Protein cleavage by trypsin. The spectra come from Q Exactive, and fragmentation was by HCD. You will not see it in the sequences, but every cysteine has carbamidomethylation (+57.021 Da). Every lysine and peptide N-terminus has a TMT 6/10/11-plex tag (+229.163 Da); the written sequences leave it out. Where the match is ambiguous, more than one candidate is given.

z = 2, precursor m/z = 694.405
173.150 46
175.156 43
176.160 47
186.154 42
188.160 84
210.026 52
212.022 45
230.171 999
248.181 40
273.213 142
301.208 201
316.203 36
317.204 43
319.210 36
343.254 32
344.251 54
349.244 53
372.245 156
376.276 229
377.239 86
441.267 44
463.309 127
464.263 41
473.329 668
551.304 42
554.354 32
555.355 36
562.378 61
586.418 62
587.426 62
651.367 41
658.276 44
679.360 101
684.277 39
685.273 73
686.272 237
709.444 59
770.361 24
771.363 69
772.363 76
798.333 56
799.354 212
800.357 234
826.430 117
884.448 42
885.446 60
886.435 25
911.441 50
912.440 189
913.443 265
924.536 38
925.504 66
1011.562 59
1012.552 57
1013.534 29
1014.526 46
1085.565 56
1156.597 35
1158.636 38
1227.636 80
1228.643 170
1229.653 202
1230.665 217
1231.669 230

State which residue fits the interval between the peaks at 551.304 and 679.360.
Spacing 128.056 -> glutamine (Q), residue mass 128.059.

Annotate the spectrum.
230.171 → whole tag
349.244 → a1
376.276 → y1
377.239 → b1
463.309 → y2
551.304 → b3
562.378 → y3
651.367 → a4
679.360 → b4
709.444 → y4
826.430 → b5
924.536 → y6
925.504 → b6
1011.562 → y7

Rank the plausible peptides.
FSSQFVSK
P(correct): 0.99